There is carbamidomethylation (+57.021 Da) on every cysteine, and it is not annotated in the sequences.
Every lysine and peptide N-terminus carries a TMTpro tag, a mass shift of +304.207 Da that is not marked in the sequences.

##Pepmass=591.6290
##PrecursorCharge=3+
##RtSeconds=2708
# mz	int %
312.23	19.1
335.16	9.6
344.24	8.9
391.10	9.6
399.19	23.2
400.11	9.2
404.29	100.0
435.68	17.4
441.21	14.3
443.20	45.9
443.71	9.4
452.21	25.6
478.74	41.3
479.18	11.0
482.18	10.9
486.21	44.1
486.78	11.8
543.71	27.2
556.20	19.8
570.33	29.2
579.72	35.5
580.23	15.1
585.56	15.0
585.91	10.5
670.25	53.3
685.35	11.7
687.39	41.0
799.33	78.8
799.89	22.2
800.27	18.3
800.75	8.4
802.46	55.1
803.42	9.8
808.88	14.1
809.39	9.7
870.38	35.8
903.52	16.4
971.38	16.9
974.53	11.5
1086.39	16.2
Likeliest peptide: VPSVDTAENDEHR
How sure: 0.99
Molecular formula: C67[13C]7H118N20[15N]2O28 | Explained intensity: 79% | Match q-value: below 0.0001 | Source protein: Adenosylhomocysteinase (ahcY, A0A291Q9P7) | Protein positions: 165-177
Interpreted peaks: y2 = 312.23, b4++ = 344.24, b1 = 404.29, y7++ = 435.68, y3 = 441.21, b6-H2O++ = 443.20, b6++ = 452.21, b7-H2O++ = 478.74, y8++ = 486.21, y9++ = 543.71, y4 = 556.20, b3-H2O = 570.33, precursor-H2O+++ = 585.91, y5 = 670.25, y12++ = 685.35, b4 = 687.39, y6 = 799.33, b12++ = 799.89, b5 = 802.46, b5 iso1 = 803.42, y7 = 870.38, b6 = 903.52, y8 = 971.38, b7 = 974.53, y9 = 1086.39

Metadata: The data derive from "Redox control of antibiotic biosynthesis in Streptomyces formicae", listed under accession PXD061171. The biological source of the sample is Streptomyces formicae. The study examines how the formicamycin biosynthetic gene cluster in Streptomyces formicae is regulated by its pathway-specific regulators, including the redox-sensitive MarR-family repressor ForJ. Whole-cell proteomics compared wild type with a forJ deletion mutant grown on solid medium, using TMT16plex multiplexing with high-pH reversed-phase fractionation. The sample: material: whole-cell biomass; medium: SFM agar; time: 5 days growth. enzyme=trypsin. Fragmentation by CID; spectra measured on Orbitrap Eclipse. Expect fragment mass errors of up to 0.5 m/z.